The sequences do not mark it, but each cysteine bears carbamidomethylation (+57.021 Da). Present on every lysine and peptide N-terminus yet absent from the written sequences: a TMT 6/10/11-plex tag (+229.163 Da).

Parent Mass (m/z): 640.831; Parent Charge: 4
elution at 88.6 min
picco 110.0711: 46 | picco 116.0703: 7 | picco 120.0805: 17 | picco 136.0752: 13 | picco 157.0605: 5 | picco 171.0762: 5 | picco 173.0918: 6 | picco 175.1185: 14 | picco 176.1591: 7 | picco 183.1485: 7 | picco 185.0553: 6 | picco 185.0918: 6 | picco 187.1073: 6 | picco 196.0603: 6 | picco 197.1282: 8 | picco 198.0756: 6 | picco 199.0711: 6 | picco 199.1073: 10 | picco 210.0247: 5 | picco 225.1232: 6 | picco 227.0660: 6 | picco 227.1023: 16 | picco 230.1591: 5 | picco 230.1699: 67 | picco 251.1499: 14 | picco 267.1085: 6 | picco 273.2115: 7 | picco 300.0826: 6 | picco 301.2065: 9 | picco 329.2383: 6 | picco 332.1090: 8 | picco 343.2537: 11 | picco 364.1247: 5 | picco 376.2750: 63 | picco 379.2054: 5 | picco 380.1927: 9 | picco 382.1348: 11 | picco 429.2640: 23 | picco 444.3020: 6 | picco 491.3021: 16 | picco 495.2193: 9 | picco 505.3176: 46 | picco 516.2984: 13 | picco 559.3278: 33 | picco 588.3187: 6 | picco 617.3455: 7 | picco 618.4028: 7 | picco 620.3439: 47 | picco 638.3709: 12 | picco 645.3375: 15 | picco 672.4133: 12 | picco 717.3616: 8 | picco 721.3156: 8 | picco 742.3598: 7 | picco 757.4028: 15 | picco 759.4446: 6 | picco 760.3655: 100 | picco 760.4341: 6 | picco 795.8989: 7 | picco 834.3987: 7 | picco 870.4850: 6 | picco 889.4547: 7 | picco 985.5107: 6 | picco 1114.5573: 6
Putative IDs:
1. AQSEDPLPELHEDLHN[Deamidated]EK (prob. 99%)
Modified residues: deamidation on N16 | Monoisotopic mass: 2559.2859 Da | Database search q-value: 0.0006 | Protein: Nesprin-2 (SYNE2, Q8WXH0) | Location: 5831-5848 | Order not fixed by the main ion series: P6-L7, P8-H11
Peak labels:
110.07 → imm. H
199.11 → int PE-CO
227.10 → int PE
230.17 → intact tag
251.15 → int LH
267.11 → int HE
273.21 → a1+
301.21 → b1+
332.11 → int SED
364.12 → int HED-H2O
376.28 → y1+
379.21 → y4++
380.19 → int ELH
382.13 → int HED
429.26 → b2+
495.22 → int LHED
505.32 → y2+
516.30 → b3+
617.35 → a4+
620.34 → y3+
645.34 → b4+
721.32 → int PELHED
742.36 → b5-H2O+
757.40 → y4+
760.37 → b5+
795.90 → y11++
870.49 → y5+
985.51 → y6+
1114.56 → y7+

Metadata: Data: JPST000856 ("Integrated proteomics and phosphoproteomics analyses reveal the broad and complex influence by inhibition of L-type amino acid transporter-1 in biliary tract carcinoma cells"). Derived from Homo sapiens. Sample conditions: strain: KKU-213; material: biliary tract cancer cells; extract: whole proteome. Cleaved with trypsin. Data acquired on Q Exactive.